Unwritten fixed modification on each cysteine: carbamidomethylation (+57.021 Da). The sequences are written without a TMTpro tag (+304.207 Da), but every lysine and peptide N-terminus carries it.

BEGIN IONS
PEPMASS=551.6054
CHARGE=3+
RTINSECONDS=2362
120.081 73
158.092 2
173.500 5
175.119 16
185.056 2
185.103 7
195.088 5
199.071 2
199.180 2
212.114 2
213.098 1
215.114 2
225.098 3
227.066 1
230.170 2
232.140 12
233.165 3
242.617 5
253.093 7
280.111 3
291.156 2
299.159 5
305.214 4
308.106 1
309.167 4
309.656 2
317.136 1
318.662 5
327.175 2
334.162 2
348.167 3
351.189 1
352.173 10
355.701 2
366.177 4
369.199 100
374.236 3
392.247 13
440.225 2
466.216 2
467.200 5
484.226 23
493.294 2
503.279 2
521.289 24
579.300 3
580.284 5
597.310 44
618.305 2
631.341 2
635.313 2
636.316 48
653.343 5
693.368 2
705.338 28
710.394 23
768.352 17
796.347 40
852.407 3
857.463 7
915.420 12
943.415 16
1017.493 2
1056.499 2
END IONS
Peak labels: y1 +R 175.119; y2 +G 232.140; y3 +H 369.199; y3^2 185.103; y4 +D 484.226; y4^2 242.617; y5 +L 597.310; y5^2 299.159; y6 +I 710.394; y6^2 355.701; y7 +F 857.463; y8 +C 1017.493; b1 +S 392.247; b2 +E 521.289; b3 +D 636.316; b4 +C 796.347; b5 +F 943.415; b6 +I 1056.499; y1-NH3 158.092; y2-NH3 215.114; y3-H2O 351.189; y3-NH3 352.173; y4-H2O 466.216; y4-NH3 467.200; y5-H2O 579.300; y5-NH3 580.284; y6-NH3 693.368; b2-H2O 503.279; b3-H2O 618.305; a2 493.294; a4 768.352; a5 915.420; internal-HG 195.088; internal-DH-CO 225.098; internal-DH 253.093; internal-CF-CO 280.111; internal-CF 308.106; internal-LDH 366.177; imm(F) 120.081; whole tag 305.214
Peptide: SEDCFILDHGR, probability 99%
PTMs: only the fixed ones; Mass error: -0.3 ppm; Intensity explained: 87%; Bond coverage: 10 of 10; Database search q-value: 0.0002; Observed mass: 1651.794 Da; Order not shown by the fragments: none

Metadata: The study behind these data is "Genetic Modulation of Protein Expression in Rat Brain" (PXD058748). The material is from Rattus norvegicus. Experimental condition: material: whole brain. The proteins had been digested by trypsin. Note that the data were acquired on Orbitrap Fusion with HCD fragmentation.